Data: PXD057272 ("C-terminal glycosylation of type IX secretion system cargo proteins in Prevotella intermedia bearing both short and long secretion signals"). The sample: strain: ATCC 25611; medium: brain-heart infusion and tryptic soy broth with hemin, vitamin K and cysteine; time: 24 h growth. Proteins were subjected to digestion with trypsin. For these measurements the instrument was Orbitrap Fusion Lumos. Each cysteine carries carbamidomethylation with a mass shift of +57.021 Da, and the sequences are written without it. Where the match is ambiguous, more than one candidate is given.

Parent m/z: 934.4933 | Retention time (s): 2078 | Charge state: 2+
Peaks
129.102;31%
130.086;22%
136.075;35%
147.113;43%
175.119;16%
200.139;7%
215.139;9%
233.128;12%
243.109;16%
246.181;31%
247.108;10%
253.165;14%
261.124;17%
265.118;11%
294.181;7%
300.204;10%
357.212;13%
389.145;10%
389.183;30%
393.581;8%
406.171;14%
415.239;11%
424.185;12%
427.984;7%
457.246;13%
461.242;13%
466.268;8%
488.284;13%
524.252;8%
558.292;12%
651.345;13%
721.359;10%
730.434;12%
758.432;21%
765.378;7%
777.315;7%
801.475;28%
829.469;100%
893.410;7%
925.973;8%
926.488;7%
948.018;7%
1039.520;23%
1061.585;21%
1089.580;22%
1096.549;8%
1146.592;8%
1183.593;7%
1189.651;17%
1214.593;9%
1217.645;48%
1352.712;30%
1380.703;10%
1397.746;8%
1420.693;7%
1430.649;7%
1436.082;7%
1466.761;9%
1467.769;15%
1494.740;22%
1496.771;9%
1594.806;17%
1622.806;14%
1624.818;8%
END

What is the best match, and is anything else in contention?
IRINNFAPYQYNQVK
Match probability: 0.99

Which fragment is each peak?
147.113 y1 | 246.181 y2 | 488.284 y4 | 651.345 y5 | 1039.520 y8 | 758.432 b6 | 829.469 b7 | 415.239 b7++ | 1089.580 b9 | 1217.645 b10 | 1380.703 b11 | 1494.740 b12 | 1622.806 b13 | 129.102 y1-H2O | 130.086 y1-NH3 | 357.212 y3-NH3 | 253.165 b2-NH3 | 730.434 a6 | 801.475 a7 | 1061.585 a9 | 1189.651 a10 | 1352.712 a11 | 1466.761 a12 | 1594.806 a13 | 925.973 precursor-NH3++ | 233.128 PY-CO internal | 243.109 NQ internal | 261.124 PY internal | 389.183 PYQ internal | 406.171 QYN internal | 136.075 Y immonium | 1467.769 a12 isotope

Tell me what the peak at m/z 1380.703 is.
The signal at m/z 1380.703 corresponds to b11, namely the first 11 residues (IRINNFAPYQY), charge 1+.